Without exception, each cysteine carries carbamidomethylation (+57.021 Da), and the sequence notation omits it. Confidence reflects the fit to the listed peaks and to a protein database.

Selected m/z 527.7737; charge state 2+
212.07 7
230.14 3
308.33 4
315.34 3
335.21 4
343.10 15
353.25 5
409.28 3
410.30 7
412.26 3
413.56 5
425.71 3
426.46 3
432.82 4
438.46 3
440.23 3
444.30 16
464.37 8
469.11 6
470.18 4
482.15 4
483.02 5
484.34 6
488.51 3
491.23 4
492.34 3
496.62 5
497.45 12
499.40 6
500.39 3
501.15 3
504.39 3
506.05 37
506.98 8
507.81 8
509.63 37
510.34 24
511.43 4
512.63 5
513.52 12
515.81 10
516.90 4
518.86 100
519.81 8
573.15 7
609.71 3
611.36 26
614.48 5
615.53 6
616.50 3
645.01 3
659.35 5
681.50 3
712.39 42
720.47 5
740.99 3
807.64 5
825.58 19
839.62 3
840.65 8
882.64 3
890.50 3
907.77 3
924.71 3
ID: (+43.01)-SVITFESTK [strong, 85%]
Chemical formula: C46H75N11O17 | Error: -1.3 ppm | Matched intensity: 43% | Backbone bonds with an ion: 5 of 8 | Observed mass: 1053.533 Da | Residues whose order the peaks leave open: S1-V2, S7-K9
Ions assigned:
  518.86 prec-H2O^2+
  712.39 y6
  611.36 y5
  825.58 y7
  444.30 b4
  343.10 b3
  464.37 y4
  212.07 b2-H2O
  720.47 b6
  335.21 y3
  315.34 a3
  890.50 b8-H2O

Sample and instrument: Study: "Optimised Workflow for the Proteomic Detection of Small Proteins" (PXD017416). In terms of species, the sample is from Bacillus subtilis subsp. subtilis str. 168. Sample conditions: strain: 168 trp+; material: cells; extract: Lys-C digest; method: LTQ Orbitrap Elite, CID. Ion dissociation was performed by CID. MS2 resolution: low (0.5 m/z tolerance).